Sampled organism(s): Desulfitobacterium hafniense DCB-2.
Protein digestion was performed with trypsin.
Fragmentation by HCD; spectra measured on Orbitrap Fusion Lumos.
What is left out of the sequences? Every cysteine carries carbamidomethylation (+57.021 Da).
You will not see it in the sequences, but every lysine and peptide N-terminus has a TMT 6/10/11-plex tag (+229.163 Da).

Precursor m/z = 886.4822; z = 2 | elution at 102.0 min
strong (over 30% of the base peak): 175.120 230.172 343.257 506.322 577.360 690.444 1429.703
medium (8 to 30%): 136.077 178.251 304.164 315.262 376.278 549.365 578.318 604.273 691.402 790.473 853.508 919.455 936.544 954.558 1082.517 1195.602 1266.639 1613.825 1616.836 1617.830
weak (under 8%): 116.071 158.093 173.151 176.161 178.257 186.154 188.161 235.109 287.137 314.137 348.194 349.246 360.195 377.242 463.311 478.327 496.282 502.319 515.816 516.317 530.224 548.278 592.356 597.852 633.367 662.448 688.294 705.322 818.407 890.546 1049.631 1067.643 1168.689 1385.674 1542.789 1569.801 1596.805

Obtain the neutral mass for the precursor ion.
Computed: 1770.950 Da. Method: (m/z − 1.00728) × 2.

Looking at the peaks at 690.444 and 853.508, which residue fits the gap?
They sit 163.064 apart, and that matches tyrosine (Y) (residue mass 163.063).

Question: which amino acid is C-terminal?
It is arginine (R).

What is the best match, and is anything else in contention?
LYAIYTLTGNEER, 99%

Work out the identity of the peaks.
136.077: immonium Y; 158.093: y_1-NH3+; 175.120: y_1+; 230.172: whole tag; 235.109: internal YA; 287.137: y_2-NH3+; 304.164: y_2+; 315.262: a_1+; 343.257: b_1+; 348.194: internal YAI; 478.327: a_2+; 506.322: b_2+; 530.224: y_4-NH3+; 549.365: a_3+; 577.360: b_3+; 604.273: y_5+; 662.448: a_4+; 688.294: y_6-NH3+; 690.444: b_4+; 705.322: y_6+; 818.407: y_7+; 853.508: b_5+; 919.455: y_8+; 936.544: b_6-H2O+; 954.558: b_6+; 1049.631: b_7-H2O+; 1067.643: b_7+; 1082.517: y_9+; 1168.689: b_8+; 1195.602: y_10+; 1266.639: y_11+; 1429.703: y_12+